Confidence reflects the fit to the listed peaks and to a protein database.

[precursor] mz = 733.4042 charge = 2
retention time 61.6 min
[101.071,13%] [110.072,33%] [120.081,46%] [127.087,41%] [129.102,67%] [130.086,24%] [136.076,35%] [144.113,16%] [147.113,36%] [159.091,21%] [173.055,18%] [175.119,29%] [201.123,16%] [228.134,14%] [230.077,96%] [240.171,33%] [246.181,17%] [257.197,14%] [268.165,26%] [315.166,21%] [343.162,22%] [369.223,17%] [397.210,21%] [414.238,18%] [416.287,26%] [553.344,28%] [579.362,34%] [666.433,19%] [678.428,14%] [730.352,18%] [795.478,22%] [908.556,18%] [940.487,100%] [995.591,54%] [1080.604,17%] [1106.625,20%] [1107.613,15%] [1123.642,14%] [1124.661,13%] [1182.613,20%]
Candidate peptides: {"DGGLQSLELHGIVK": 0.99}
Mods: none | Elemental formula: C64H108N18O21 | Theoretical neutral mass: 1464.7936 Da | Precursor error: +0.1 ppm | Share of listed intensity explained: 50% | Stretches of unproven order: D1-G2, G11-I12
Labelled peaks:
ion	m/z
b3	230.08
y1-18	129.10
y9	995.59
y1	147.11
Imm-H	110.07
y5	553.34
y4	416.29
y1-17	130.09
b4	343.16
y7	795.48
a4	315.17
y10-17	1106.63
y6	666.43
y8	908.56
b2	173.06
y2	246.18
y10	1123.64
int(GGL)	228.13
Imm-Q	101.07

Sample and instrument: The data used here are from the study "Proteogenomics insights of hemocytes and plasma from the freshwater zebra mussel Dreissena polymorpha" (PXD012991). The sample comes from Dreissena polymorpha. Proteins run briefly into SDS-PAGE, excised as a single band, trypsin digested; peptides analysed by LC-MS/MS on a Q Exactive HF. The digesting enzyme was trypsin.